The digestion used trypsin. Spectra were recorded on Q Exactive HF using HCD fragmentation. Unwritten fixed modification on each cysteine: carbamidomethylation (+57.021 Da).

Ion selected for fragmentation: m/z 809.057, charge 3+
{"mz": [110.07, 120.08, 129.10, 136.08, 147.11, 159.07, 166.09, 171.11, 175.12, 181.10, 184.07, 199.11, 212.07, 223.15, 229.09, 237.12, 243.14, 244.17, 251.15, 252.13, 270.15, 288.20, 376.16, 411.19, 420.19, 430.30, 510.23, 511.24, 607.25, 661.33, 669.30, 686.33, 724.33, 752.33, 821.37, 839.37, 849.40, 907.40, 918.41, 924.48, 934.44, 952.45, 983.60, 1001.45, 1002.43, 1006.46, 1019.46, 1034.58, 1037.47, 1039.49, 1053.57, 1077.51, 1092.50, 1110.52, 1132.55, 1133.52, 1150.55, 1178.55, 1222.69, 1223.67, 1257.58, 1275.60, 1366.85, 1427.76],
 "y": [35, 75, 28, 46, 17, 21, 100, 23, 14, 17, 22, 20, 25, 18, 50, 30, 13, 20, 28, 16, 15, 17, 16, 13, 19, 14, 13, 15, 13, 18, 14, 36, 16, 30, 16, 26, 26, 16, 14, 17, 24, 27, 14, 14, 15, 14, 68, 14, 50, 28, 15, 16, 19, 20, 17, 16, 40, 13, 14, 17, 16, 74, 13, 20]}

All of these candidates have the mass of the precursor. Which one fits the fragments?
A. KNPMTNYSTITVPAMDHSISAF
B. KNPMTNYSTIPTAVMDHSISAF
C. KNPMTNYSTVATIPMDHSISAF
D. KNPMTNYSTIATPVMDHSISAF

KNPMTNYSTIPTAVMDHSISAF, option B. How many b and y ions does each candidate match? 9 for A, 12 for B, 7 for C and 10 for D.

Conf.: 99%
Peak annotations:
166.09  y1
120.08  F immonium
1275.60  y12
1019.46  b9-H2O
1037.47  b9
136.08  Y immonium
1150.55  b10
686.33  b6
110.07  H immonium
237.12  y2
849.40  b7
171.11  internal AV
159.07  internal SA
199.11  internal PT
661.33  y6
1132.55  b10-H2O
181.10  internal PT-H2O
907.40  y8
1133.52  b10-NH3
1077.51  y10
1257.58  y12-H2O
270.15  internal PTA
669.30  b6-NH3
1006.46  y9
918.41  b8-H2O
607.25  internal PMTNY
510.23  b9-H2O^2
1178.55  y11